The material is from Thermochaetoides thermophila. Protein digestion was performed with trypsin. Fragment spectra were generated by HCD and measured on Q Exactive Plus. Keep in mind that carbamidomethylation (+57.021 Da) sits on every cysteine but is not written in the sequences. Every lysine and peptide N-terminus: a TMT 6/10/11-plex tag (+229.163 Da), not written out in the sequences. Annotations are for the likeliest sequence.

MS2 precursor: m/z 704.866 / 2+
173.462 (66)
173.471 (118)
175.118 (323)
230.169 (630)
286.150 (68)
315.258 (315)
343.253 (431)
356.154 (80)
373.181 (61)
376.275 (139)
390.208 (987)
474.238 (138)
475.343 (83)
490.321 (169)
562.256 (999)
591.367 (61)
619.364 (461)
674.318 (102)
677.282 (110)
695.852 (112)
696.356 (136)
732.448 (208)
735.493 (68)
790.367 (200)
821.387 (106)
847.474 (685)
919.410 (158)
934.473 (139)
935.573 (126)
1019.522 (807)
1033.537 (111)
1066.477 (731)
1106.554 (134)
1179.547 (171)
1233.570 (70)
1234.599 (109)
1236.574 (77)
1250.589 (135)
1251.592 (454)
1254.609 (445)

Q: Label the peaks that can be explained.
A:
| m/z | ion |
|---|---|
| 175.12 | y1 |
| 390.21 | y3 |
| 562.26 | y5 |
| 677.28 | y6 |
| 790.37 | y7 |
| 919.41 | y8 |
| 1066.48 | y9 |
| 343.25 | b1 |
| 490.32 | b2 |
| 619.36 | b3 |
| 732.45 | b4 |
| 847.47 | b5 |
| 1019.52 | b7 |
| 1106.55 | b8 |
| 286.15 | y2-NH3 |
| 373.18 | y3-NH3 |
| 315.26 | a1 |
| 591.37 | a3 |
| 696.36 | parent-NH3²⁺ |
| 230.17 | whole tag |

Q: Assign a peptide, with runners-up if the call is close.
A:
1) IFEIDGDSQR: near certain

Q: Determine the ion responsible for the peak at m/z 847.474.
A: m/z 847.474, ion b5, the first 5 residues (IFEID), charge 1+.

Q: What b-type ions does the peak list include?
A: b1, b2, b3, b4, b5, b7 and b8.

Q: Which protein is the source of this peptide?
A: Protein transport protein SEC13 (SEC13, G0SA60, Chaetomium thermophilum), residues 43 to 52.